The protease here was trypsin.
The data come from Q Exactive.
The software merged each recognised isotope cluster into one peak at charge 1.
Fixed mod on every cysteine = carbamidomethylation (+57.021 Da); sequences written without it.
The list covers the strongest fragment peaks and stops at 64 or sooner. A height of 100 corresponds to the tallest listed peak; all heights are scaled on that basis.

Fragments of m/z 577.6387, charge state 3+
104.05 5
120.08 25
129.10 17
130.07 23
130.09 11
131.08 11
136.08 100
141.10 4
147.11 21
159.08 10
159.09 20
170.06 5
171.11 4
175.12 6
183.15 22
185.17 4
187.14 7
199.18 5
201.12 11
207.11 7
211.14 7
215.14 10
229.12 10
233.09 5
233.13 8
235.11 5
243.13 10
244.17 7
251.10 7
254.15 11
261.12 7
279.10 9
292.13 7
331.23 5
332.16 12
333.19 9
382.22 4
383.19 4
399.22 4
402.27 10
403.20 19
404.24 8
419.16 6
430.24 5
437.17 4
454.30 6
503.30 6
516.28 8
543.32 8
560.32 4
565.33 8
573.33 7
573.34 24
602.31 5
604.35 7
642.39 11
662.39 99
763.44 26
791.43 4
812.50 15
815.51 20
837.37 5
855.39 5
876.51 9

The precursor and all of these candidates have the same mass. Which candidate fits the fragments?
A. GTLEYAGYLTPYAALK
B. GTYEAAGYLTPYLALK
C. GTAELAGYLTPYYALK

A

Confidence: firm
Fragment annotation: Y immonium 136.08, y6 662.39, y7 763.44, y1 147.11, int PYAA 403.20, y1-H2O 129.10, int PYA 332.16, b3-H2O 254.15, y1-NH3 130.09, a2 131.08, y4 402.27, int TL 215.14, b2 159.08, int LE 243.13, y8 876.51, int PYAAL 516.28, y5 565.33, int PY-CO 233.13, int YA-CO 207.11, int YAG 292.13, int PY 261.12, int TL-CO 187.14, a3 244.17, y3 331.23, b8-H2O 837.37, int YA 235.11, b8 855.39, b4-H2O 383.19, y7(2+) 382.22